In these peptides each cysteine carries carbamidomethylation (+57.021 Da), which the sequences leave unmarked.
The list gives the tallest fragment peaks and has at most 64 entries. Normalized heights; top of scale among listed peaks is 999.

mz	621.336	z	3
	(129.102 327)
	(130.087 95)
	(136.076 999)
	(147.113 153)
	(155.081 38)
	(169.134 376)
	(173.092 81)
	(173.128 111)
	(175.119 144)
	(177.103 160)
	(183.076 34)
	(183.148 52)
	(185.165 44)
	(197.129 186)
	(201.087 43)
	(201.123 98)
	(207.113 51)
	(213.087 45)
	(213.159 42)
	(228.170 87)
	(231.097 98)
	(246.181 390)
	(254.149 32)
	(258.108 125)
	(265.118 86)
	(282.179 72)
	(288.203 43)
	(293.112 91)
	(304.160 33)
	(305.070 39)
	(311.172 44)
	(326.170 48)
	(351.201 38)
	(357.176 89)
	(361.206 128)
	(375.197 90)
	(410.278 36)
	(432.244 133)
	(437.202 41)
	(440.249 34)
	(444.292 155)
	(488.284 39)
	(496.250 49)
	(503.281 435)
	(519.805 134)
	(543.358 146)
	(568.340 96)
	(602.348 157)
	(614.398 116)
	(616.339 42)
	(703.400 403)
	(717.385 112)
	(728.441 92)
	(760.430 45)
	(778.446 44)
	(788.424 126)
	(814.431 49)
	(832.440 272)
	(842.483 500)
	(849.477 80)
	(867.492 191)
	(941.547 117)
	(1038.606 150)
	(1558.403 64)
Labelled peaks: 136.08 [immonium Y], 503.28 [y5], 703.40 [y7], 246.18 [y2], 129.10 [y1-H2O], 832.44 [y8], 867.49 [b9], 602.35 [y6], 147.11 [y1], 432.24 [y4], 361.21 [y3], 258.11 [int(AAD)], 173.13 [int(TV-CO)], 201.12 [int(TV)], 231.10 [int(ET)], 130.09 [y1-NH3], 293.11 [int(YE)], 357.18 [int(VAAD)], 228.17 [y2-H2O], 265.12 [int(YE-CO)], 173.09 [a2], 849.48 [b9-H2O], 282.18 [int(PLA)], 814.43 [y8-H2O], 213.09 [int(ET-H2O)], 778.45 [b8-H2O], 201.09 [b2], 410.28 [int(KPLA)], 183.08 [b2-H2O], 440.25 [int(PLASA)], 254.15 [b5-H2O++]
Assignment: EAVKPLASAYETVAADVK (0.99)
PTMs: none; Elemental formula: C83H136N20O28; Calculated mass: 1860.9833 Da; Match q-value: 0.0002; From protein: cysteine--tRNA ligase (BJF96_g6768, A0A2J8CUM2); Protein positions: 584-601; Protein's organism: Verticillium dahliae; Order taken from the database: E1-A2, V3-A9

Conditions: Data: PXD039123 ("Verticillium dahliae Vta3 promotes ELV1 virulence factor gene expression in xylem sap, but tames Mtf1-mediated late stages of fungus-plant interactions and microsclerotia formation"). The sample was prepared from Verticillium dahliae JR2. Experimental condition: strain: JR2; material: mycelium; medium: potato dextrose medium; time: 5 days growth; extract: GFP-Trap pull-down eluate. Enzyme: trypsin. Instrument used: Q Exactive HF. Where isotope peaks gave a fragment's charge, it was converted to its singly charged m/z.